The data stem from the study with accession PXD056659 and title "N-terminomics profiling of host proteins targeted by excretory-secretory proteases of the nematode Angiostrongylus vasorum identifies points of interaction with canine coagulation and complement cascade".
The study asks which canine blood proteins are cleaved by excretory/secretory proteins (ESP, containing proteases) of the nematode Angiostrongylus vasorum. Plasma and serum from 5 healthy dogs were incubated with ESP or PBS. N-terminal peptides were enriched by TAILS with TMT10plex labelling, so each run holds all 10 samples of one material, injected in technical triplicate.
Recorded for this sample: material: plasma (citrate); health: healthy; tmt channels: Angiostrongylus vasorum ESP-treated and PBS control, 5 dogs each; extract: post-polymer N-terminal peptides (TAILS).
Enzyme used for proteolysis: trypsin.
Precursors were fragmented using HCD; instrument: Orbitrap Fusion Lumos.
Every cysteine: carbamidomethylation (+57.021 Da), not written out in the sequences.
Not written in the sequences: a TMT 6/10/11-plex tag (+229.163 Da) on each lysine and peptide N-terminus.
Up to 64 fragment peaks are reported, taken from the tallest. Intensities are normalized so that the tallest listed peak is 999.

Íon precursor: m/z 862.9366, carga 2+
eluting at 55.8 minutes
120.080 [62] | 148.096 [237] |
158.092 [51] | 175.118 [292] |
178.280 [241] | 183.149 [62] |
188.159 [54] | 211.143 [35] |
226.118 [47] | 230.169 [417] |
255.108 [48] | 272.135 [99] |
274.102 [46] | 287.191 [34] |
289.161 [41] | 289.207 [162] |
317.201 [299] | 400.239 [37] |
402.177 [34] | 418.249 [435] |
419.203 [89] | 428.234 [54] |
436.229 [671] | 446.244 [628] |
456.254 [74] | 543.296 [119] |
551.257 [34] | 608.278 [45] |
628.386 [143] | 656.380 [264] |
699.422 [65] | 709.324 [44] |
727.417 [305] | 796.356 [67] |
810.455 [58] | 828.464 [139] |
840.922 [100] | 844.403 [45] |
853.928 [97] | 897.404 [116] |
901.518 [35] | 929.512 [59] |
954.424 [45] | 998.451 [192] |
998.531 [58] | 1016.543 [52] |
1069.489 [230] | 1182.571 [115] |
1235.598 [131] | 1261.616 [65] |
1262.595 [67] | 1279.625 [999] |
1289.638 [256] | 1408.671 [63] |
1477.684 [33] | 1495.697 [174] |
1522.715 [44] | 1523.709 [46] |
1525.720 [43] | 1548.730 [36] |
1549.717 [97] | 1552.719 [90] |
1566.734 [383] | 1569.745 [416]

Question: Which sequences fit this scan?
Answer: {"SEPLATTSTGDFNR": 0.99}

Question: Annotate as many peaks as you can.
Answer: y12 (1279.625), y3 (436.229), b2 (446.244), a2 (418.249), cleaved tag (230.169), b5 (727.417), b1 (317.201), y1 (175.118), b4 (656.380), b11 (1289.638), y10 (1069.489), y9 (998.451), a1 (289.207), a4 (628.386), b6 (828.464), b3 (543.296), y8 (897.404), y11 (1182.571), y2-NH3 (272.135), precursor-H2O++ (853.928), y3-NH3 (419.203), y7 (796.356), y12-NH3 (1262.595), a5 (699.422), y12-H2O (1261.616), y13 (1408.671), internal-PL-CO (183.149), imm F (120.080), b7 (929.512), b8-H2O (998.531), b6-H2O (810.455), b2-H2O (428.234), b8 (1016.543), y1-NH3 (158.092), internal-TGD (274.102), y5 (608.278), y6 (709.324), y2 (289.161), a7 (901.518), internal-PL (211.143), y4 (551.257)

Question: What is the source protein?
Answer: Thrombospondin-4 (THBS4, A0A8C0Q5B9, Canis lupus), residues 208 to 221; number of other genes with the same peptide: 4.